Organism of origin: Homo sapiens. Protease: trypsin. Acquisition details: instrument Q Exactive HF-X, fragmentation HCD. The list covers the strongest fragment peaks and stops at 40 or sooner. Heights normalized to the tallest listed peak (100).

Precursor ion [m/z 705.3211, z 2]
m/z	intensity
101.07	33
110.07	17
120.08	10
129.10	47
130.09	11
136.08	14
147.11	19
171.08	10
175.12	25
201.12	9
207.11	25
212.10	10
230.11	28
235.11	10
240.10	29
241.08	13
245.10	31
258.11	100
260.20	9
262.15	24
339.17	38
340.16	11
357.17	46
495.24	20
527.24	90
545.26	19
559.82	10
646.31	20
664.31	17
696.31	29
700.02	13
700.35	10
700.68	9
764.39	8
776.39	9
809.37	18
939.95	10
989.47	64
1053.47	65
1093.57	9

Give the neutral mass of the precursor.
The calculation (m/z − 1.00728) × 2 returns 1408.628 Da.

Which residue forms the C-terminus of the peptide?
The residue is arginine (R).

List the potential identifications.
QEVPM(+15.99)YTGPESR - fairly confident

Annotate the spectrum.
ion	m/z
a1+	101.07
imm Y	136.08
y1+	175.12
a2+	230.11
b2-H2O+	240.10
b2-NH3+	241.08
internal PM(+15.99)	245.10
b2+	258.11
y2+	262.15
b3-H2O+	339.17
b3+	357.17
y9-CH4SO++	495.24
y9++	527.24
y5+	545.26
y6+	646.31
p-H2O++	696.31
y7+	809.37
y9-CH4SO+	989.47
y9+	1053.47

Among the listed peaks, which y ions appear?
y1, y2, y5, y6, y7 and y9.

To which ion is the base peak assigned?
The peak at m/z 258.11 is b2+: the first 2 residues (QE), charge 1+.

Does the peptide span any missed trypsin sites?
No site was missed.

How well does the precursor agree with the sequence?
Against the calculated m/z of 705.3219, the error is -1.2 ppm.